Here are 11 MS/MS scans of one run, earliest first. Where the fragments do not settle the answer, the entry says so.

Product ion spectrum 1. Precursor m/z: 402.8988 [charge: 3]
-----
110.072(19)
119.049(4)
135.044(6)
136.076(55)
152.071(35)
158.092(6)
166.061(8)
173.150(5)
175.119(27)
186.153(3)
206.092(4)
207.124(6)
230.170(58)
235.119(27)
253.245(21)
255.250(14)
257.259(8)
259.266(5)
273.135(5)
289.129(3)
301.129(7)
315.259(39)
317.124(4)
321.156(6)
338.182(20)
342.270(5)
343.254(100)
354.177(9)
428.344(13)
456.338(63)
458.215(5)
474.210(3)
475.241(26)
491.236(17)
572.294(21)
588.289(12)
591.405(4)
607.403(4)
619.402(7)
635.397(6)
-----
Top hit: [TMT6plex]-LLYPH[Oxidation]YR, 40% / [TMT6plex]-LLYP[Oxidation]HYR, 30%
Annotated peaks under the best match:
175.119 y1
338.182 y2
491.236 y3
588.289 y4
343.254 b1
456.338 b2
619.402 b3
158.092 y1-NH3
321.156 y2-NH3
474.210 y3-NH3
315.259 a1
428.344 a2
591.405 a3
289.129 int H[Oxidation]Y-CO
317.124 int H[Oxidation]Y
110.072 imm(H)
136.076 imm(Y)
230.170 tag ion

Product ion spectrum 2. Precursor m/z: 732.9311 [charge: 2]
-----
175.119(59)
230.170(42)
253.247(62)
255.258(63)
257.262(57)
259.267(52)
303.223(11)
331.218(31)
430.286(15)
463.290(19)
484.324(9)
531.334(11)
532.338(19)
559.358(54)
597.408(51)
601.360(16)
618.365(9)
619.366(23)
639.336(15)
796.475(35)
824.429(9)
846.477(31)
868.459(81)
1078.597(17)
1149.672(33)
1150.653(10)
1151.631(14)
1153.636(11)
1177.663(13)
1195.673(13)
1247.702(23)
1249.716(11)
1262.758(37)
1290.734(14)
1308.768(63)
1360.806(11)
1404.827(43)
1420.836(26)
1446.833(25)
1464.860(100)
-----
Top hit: [TMT6plex]-TVTSLDLPVLR with a sodium ion in place of a proton (+21.982 Da); the site is not settled, 90%
Annotated peaks:
175.119 y1
484.324 y4
597.408 y5
331.218 b1
430.286 b2
531.334 b3
618.365 b4
868.459 b6
1078.597 b8
1177.663 b9
303.223 a1
1149.672 a9
1464.860 prec
230.170 tag ion

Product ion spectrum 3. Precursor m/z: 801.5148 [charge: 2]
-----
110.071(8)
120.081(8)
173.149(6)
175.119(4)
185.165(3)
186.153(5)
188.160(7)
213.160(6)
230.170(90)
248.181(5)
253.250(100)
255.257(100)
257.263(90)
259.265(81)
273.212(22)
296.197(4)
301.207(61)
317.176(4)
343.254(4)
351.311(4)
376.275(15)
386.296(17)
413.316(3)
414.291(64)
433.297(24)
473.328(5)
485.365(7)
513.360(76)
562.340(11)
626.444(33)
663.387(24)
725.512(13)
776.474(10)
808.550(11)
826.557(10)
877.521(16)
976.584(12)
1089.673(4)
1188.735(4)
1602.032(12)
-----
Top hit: unknown

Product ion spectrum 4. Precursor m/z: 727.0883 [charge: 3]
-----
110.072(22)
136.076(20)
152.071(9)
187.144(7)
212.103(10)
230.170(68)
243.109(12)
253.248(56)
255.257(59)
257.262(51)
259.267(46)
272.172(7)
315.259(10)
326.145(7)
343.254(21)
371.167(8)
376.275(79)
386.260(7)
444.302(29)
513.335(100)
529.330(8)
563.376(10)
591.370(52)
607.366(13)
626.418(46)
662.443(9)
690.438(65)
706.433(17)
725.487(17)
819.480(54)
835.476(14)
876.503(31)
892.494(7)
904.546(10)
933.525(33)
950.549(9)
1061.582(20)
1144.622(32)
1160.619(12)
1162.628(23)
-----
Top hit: unassigned

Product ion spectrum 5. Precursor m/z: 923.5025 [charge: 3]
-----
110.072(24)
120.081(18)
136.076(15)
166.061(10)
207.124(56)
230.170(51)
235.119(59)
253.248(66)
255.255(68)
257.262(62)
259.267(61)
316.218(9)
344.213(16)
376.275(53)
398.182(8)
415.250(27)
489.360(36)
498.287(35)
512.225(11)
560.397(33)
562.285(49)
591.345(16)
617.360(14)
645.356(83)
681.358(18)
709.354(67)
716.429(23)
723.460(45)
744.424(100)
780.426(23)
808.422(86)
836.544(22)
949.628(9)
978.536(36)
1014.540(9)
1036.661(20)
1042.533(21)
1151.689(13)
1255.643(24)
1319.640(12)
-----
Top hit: [TMT6plex]-NAM[Oxidation]FVPHYNLNAN[Deamidated]SIIYALK[TMT6plex], 90%
Annotated peaks:
376.275 y1
489.360 y2
560.397 y3
723.460 y4
836.544 y5
949.628 y6
1036.661 y7
1151.689 y8
344.213 b1
415.250 b2
562.285 b3
709.354 b4
808.422 b5
1042.533 b7
1319.640 b9
716.429 y11-H2O^2+
498.287 b3-CH4SO
645.356 b4-CH4SO
744.424 b5-CH4SO
978.536 b7-CH4SO
1255.643 b9-CH4SO
316.218 a1
681.358 a4
780.426 a5
1014.540 a7
207.124 int PH-CO
235.119 int PH
398.182 int PHY
512.225 int PHYN
110.072 imm(H)
120.081 imm(F)
136.076 imm(Y)
230.170 tag ion

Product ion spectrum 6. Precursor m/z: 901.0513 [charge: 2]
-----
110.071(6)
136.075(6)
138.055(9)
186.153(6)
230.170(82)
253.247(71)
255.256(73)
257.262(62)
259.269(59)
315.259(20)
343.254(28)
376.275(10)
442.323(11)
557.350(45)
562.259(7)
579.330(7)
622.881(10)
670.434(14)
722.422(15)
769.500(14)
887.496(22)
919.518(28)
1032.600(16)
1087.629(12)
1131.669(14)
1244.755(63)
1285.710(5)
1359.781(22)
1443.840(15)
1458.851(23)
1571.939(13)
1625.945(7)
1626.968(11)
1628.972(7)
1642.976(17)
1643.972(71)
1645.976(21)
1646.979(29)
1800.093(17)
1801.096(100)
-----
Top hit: unassigned

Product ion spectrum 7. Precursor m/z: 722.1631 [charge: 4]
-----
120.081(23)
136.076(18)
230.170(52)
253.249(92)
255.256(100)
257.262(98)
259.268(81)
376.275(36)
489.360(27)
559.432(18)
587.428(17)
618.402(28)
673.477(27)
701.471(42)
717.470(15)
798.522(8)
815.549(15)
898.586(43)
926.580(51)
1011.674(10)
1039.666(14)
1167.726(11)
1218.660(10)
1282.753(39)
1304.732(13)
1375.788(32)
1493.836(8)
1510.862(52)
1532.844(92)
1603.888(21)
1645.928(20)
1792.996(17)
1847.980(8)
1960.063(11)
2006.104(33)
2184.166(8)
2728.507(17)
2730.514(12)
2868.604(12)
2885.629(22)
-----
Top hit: [TMT6plex]-K[TMT6plex]NPQLQDLDIFVNYVEIK[TMT6plex], carrying a sodium ion in place of a proton (+21.982 Da) at an undetermined site, 90%
Annotated peaks:
376.275 y1
489.360 y2
618.402 y3
717.470 y4
1603.888 y11
1960.063 y14
587.428 b1
701.471 b2
798.522 b3
926.580 b4
1039.666 b5
1167.726 b6
1282.753 b7
1532.844 b9
1645.928 b10
1792.996 b11
2006.104 b13
559.432 a1
673.477 a2
898.586 a4
1011.674 a5
2885.629 prec
120.081 imm(F)
136.076 imm(Y)
230.170 tag ion

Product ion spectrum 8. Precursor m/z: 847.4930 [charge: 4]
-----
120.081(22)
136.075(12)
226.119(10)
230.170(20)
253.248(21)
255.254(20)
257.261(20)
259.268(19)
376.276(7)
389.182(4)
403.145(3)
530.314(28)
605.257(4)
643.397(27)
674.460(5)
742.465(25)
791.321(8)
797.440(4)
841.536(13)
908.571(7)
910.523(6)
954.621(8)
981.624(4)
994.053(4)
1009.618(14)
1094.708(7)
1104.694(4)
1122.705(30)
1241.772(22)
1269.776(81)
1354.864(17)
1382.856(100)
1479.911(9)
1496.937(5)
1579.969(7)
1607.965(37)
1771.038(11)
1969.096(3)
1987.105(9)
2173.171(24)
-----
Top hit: [TMT6plex]-SK[TMT6plex]PHTLFLPQYTDADFILVVLN[Ammonia-loss]GK[TMT6plex], 75%
Annotated peaks:
376.276 y1
530.314 y3
643.397 y4
742.465 y5
841.536 y6
954.621 y7
674.460 b2
908.571 b4
1009.618 b5
1122.705 b6
1269.776 b7
1382.856 b8
1479.911 b9
1607.965 b10
1771.038 b11
1987.105 b13
994.053 b13^2+
2173.171 b15
1104.694 b6-H2O
1969.096 b13-H2O
981.624 a5
1094.708 a6
1241.772 a7
1354.864 a8
1579.969 a10
226.119 int PQ
389.182 int PQY
403.145 int TDAD
605.257 int PQYTD
120.081 imm(F)
136.075 imm(Y)
230.170 tag ion

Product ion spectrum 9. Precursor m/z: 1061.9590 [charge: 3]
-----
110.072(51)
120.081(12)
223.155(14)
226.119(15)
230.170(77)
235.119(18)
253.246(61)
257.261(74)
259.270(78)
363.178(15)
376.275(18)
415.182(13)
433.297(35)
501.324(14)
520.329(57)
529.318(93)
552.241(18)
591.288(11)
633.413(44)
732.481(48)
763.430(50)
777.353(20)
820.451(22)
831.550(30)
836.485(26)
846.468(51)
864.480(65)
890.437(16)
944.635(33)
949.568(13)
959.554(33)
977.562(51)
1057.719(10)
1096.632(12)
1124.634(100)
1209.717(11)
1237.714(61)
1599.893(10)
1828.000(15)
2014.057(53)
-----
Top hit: [TMT6plex]-AK[Succinyl]PHTIFLPQHIDADLILVVLSGK[TMT6plex], 90%
Annotated peaks:
376.275 y1
433.297 y2
520.329 y3
633.413 y4
732.481 y5
831.550 y6
944.635 y7
1057.719 y8
529.318 b2
763.430 b4
864.480 b5
977.562 b6
1124.634 b7
1237.714 b8
1599.893 b11
1828.000 b13
2014.057 b15
846.468 b5-H2O
959.554 b6-H2O
501.324 a2
836.485 a5
949.568 a6
1096.632 a7
1209.717 a8
226.119 int PQ
235.119 int PH
363.178 int PQH
415.182 int IDAD
591.288 int PQHID
110.072 imm(H)
120.081 imm(F)
230.170 tag ion

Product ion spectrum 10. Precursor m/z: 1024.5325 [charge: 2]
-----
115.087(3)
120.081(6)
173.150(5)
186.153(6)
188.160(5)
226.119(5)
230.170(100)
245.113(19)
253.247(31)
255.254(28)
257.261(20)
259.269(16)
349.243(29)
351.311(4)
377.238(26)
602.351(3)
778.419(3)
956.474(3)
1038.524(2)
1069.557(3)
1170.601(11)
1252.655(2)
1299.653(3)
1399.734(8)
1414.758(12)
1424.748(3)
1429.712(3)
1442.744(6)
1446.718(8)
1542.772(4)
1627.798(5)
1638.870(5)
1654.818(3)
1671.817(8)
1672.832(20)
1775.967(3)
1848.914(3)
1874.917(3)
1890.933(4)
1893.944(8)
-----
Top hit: unassigned

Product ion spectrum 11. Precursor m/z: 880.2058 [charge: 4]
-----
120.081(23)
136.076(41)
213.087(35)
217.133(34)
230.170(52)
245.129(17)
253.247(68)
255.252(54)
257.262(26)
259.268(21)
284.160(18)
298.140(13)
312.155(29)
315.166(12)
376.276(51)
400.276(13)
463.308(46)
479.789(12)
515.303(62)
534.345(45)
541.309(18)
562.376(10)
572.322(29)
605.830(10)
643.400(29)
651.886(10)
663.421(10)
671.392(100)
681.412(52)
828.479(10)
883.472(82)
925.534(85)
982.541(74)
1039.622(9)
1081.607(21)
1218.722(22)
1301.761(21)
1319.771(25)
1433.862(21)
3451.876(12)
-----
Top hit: [+229.1629]-GLN[+0.9840]GVPDVVEC[+45.9877]SYVQSNIISELPFFASK[+229.1629], 90%
Annotated peaks:
376.276 y1
463.308 y2
534.345 y3
681.412 y4
828.479 y5
925.534 y6
400.276 b2
515.303 b3
572.322 b4
671.392 b5
883.472 b7
982.541 b8
1081.607 b9
643.400 a5
213.087 int PD
217.133 int PF-CO
245.129 int PF
312.155 int VPD
315.166 int VQS
120.081 imm(F)
136.076 imm(Y)
230.170 tag ion

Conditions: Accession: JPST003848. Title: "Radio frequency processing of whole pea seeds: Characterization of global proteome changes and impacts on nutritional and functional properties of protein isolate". The sample is from Lathyrus oleraceus subsp. oleraceus. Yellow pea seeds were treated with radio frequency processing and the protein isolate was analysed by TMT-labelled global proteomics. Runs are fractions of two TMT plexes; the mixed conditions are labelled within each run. The sample: material: seed protein isolate. Peptides were produced with trypsin as the protease. Run on Q Exactive.